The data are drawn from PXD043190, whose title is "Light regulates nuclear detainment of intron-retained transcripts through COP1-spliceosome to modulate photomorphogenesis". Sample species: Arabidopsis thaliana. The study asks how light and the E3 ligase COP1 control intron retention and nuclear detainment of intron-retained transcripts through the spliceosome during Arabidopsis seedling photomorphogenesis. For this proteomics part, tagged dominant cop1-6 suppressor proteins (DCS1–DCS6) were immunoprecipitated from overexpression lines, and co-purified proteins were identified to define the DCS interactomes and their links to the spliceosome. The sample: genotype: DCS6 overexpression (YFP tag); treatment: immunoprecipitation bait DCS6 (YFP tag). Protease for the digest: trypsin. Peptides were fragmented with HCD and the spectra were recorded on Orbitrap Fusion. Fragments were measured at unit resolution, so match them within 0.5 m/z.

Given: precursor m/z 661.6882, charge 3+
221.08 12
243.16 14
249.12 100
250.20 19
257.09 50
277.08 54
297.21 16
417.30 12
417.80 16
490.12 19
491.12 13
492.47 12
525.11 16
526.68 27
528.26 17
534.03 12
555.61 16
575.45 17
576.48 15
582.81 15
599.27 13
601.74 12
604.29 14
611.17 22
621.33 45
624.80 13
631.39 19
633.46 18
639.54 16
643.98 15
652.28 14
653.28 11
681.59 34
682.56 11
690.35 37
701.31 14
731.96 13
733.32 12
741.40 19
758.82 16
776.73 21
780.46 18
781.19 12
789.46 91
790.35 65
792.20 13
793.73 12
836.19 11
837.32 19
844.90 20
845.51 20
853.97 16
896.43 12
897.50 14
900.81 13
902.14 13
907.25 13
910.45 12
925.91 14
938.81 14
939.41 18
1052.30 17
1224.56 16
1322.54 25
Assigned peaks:
mz,ion
257.09,y2 +TH
837.32,y7
582.81,y10^2 +LLT
690.35,y12^2 +SQ
789.46,y14^2 +PT
853.97,y15^2 +E
910.45,y16^2 +L
277.08,b2 +YL
604.29,b5 +EPT
652.28,b11^2
249.12,a2
526.68,y9^2 or y14^3
681.59,y6 or y12-H2O^2
ID: YLEPTSQLLTRPVLDTH
Match probability: 99%
Next best: none in contention
Molecular formula: C89H143N23O28; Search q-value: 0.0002; Order taken from the database: P4-T5, S6-Q7, L8-T10, P12-D15, T16-H17